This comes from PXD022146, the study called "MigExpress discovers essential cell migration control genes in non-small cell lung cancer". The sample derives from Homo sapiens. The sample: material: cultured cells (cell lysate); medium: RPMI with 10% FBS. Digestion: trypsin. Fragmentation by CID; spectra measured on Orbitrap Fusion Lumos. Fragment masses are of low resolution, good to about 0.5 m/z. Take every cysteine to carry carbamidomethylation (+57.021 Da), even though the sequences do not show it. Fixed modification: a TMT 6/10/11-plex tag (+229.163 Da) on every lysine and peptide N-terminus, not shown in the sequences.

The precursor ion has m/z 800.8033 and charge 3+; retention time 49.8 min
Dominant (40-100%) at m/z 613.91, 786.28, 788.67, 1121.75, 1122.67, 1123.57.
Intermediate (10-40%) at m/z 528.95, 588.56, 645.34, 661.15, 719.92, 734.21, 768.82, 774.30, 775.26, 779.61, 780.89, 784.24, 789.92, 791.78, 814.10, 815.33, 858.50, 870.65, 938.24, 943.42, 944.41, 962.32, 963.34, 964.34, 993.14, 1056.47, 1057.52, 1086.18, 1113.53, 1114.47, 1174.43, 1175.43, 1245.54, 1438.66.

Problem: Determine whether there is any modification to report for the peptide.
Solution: No, none to report.

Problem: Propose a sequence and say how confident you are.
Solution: WGGMISTPDAVLQAVIKR
Confidence: 0.99

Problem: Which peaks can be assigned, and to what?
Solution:
613.91 → y9 2+
993.14 → y17 2+
719.92 → y11 2+
1113.53 → b17 2+
784.24 → b13-H2O 2+
870.65 → y14 2+
1174.43 → b9
774.30 → b5
962.32 → b7
943.42 → y6
1175.43 → b9 isotope
1056.47 → y7
815.33 → y5
814.10 → y13 2+
661.15 → b4
963.34 → b7 isotope
645.34 → y3
528.95 → y7 2+
944.41 → y6 isotope
1438.66 → y11
775.26 → b5 isotope
1245.54 → b10

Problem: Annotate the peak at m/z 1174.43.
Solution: The m/z 1174.43 peak is b9, meaning the first 9 residues (WGGMISTPD), charge 1+.

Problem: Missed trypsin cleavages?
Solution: 1 left uncut: after K17.